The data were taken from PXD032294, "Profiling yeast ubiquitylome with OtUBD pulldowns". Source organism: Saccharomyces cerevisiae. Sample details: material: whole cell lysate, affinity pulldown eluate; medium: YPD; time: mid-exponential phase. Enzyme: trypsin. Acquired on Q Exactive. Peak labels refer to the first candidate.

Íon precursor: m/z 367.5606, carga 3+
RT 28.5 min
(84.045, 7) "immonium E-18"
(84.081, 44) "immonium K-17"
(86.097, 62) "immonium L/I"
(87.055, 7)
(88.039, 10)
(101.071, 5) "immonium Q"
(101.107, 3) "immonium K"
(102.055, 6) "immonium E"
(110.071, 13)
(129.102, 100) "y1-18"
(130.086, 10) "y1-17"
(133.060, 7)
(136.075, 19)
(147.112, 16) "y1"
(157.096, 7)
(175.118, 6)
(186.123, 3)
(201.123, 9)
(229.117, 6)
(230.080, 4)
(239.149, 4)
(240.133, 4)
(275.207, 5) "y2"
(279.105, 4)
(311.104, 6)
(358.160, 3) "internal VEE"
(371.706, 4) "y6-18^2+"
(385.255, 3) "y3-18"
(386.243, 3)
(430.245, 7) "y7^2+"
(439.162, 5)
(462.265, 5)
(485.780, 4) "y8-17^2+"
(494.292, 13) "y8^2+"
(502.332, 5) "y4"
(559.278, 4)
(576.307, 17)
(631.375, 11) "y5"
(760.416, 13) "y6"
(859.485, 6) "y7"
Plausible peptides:
1) IKVEEVQKK - 0.99
PTMs: none; Chemical formula: C49H89N13O15; Monoisotopic mass: 1099.6601 Da; Precursor mass error: -0.1 ppm; Intensity explained: 70%; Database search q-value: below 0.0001; Organism: Saccharomyces cerevisiae; Precursor neutral mass: 1099.660 Da; Stretches of unproven order: V6-Q7